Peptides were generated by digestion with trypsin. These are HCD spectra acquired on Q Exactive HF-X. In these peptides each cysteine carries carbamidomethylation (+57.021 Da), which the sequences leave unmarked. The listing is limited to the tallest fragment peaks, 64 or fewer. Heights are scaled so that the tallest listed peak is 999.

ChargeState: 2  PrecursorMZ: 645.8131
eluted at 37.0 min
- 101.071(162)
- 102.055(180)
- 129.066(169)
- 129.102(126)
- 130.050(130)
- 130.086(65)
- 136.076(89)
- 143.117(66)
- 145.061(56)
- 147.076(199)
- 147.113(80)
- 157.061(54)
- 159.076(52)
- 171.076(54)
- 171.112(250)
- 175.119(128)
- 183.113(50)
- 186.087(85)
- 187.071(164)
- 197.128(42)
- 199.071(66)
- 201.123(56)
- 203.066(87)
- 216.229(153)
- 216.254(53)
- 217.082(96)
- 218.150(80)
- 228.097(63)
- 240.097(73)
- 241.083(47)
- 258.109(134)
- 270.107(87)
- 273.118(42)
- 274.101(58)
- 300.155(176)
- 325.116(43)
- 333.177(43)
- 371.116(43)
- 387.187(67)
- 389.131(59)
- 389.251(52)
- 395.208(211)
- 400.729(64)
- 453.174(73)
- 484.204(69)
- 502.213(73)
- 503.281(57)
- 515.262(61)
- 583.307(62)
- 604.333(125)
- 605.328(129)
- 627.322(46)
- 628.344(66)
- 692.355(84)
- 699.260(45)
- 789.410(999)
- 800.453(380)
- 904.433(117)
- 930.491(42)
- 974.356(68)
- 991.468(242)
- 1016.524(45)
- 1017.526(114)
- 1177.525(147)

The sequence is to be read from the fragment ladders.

From precursor m/z 645.8131 and charge 2+, the neutral mass comes to 1289.612 Da.

y ladder as read from the C-terminus, with water plus a proton (19.018) as the base:
y1 175.119: +156.101 = R
y3 389.251: +214.132 = a gap consistent with L/I + T
y5 605.328: +216.077 = a gap consistent with D + T, or E + S
y6 692.355: +87.027 = S
y7 789.410: +97.055 = P
y8 904.433: +115.023 = D
y9 991.468: +87.035 = S
y11 1177.525: +186.057 = a gap consistent with A + D, or E + G
Subtract the last y ion from the whole peptide (MH+): 113.09 = L/I

b ladder, read from the N-terminal end, beginning with a proton (1.007):
b2 171.112: +170.105 = a gap consistent with A + V, or G + L/I
b3 300.155: +129.043 = E
b4 387.187: +87.032 = S
b5 502.213: +115.026 = D

Given the precursor mass, the b ion at 171.112 and the y ion at 1177.525 break bonds that are 57.01 apart: G

Sequence with mass gaps: LGESDPS[gap 216.077][gap 214.132]R. Read L as L or I.

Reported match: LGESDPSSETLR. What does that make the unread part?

SE weighs 216.075, for the gap of 216.077.
TL weighs 214.132, for the gap of 214.132.
Its calculated mass is 1289.610 Da, and the precursor gives 1289.612.

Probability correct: 99%
Fragment matches: E immonium at 102.055 | a_2 at 143.117 | b_2 at 171.112 | y_1 at 175.119 | int(GES) at 274.101 | b_3 at 300.155 | b_4 at 387.187 | int(GESD) at 389.131 | y_3 at 389.251 | y_7^2 at 395.208 | b_5-H2O at 484.204 | b_5 at 502.213 | y_5 at 605.328 | y_6 at 692.355 | y_7 at 789.410 | y_8 at 904.433 | y_9 at 991.468 | y_11 at 1177.525